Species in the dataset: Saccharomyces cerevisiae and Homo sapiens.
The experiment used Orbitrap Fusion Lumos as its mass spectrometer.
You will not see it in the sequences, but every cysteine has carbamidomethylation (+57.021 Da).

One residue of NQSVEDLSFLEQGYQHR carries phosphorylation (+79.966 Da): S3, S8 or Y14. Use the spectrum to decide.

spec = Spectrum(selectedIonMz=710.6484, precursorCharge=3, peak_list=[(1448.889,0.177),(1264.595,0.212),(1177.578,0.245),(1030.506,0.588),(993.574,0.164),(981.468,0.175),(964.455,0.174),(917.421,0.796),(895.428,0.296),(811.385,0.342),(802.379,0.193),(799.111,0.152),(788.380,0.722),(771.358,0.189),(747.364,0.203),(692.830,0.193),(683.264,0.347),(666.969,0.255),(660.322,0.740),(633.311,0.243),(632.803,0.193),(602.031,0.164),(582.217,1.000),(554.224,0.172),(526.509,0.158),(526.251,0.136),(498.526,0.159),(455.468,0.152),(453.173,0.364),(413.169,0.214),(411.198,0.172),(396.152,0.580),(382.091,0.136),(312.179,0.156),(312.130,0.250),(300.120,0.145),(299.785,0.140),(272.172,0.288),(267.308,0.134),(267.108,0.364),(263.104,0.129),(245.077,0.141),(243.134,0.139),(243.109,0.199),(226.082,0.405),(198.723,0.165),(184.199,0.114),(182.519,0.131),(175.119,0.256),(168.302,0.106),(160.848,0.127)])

y10^2+ at 632.803 and y13^2+ at 811.385 can be matched with the modification on S3, but not with it on S8. Evidence: y5 at 660.322, y6 at 788.380 and y7 at 917.421. Fits S3. Does not fit Y14. Site: S3. Peptide: NQS(+79.97)VEDLSFLEQGYQHR.

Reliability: 98%
Fragment matches:
* 175.119 = y1
* 226.082 = b2-NH3
* 243.109 = b2
* 243.134 = LE internal
* 245.077 = ED internal
* 312.130 = b3-H3PO4
* 312.179 = y2
* 411.198 = b4-H3PO4
* 632.803 = y10^2+
* 633.311 = y10^2+ isotope
* 660.322 = y5
* 771.358 = y6-NH3
* 788.380 = y6
* 802.379 = y13-H2O^2+
* 811.385 = y13^2+
* 895.428 = y15-H3PO4^2+
* 917.421 = y7
* 1030.506 = y8
* 1177.578 = y9